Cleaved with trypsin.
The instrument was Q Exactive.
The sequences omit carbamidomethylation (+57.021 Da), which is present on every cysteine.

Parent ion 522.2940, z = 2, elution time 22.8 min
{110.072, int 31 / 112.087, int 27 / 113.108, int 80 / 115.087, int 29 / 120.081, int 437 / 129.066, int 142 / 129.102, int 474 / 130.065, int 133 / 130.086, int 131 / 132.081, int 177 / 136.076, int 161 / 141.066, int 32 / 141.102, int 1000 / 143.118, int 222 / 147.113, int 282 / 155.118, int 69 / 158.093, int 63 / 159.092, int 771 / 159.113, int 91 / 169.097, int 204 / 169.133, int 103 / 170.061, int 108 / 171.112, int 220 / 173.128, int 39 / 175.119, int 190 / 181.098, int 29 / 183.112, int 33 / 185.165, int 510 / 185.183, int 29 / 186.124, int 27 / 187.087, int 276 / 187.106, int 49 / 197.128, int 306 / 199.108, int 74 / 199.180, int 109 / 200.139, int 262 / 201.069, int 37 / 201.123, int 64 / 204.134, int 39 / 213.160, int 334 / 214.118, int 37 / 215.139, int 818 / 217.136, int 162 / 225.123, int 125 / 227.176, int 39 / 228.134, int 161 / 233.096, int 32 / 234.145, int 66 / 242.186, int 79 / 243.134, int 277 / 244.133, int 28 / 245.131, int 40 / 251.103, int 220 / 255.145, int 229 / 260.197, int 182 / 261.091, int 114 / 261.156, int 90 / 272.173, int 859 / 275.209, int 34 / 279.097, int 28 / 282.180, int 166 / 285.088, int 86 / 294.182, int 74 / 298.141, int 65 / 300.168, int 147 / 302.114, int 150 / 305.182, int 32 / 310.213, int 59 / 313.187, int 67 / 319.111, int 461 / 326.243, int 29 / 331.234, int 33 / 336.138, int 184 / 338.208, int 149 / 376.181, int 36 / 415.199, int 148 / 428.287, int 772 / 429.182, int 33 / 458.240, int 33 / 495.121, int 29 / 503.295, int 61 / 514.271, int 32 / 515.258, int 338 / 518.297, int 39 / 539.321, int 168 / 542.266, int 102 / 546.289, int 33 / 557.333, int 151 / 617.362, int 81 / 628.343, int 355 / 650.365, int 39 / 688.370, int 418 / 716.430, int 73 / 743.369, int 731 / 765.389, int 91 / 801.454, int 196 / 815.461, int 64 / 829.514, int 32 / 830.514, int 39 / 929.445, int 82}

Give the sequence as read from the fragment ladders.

The precursor appears at m/z 522.2940 with charge 2+; its neutral mass is 1042.573 Da.

y-ion ladder, read starting at the C-terminus, from H2O plus a proton (19.018):
y1 147.113: +128.095 = K
y2 260.197: +113.084 = L/I
y3 331.234: +71.037 = A
y4 428.287: +97.053 = P
y5 557.333: +129.046 = E
y6 688.370: +131.037 = M
y7 801.454: +113.084 = L/I
Step from the final y ion to the whole peptide (MH+): 242.13 = maybe E + L/I, or K + N; order not shown

These singly charged ions give only part of the sequence: <242.13>LMEPALK. Mass does not tell L from I, so L stands for either.

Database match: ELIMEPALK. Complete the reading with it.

The gap of 242.13 is EL, calculated 242.127.
Whole peptide: calculated 1042.573 Da, measured 1042.573.

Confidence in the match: 99%
Peak annotations:
y1	147.11
y2	260.20
y3	331.23
y4	428.29
y5	557.33
y6	688.37
y7	801.45
b2	243.13
y1-H2O	129.10
y1-NH3	130.09
y2-H2O	242.19
y5-H2O	539.32
b2-H2O	225.12
b3-H2O	338.21
a2	215.14
internal-PAL	282.18
internal-EPA	298.14
internal-MEPA	429.18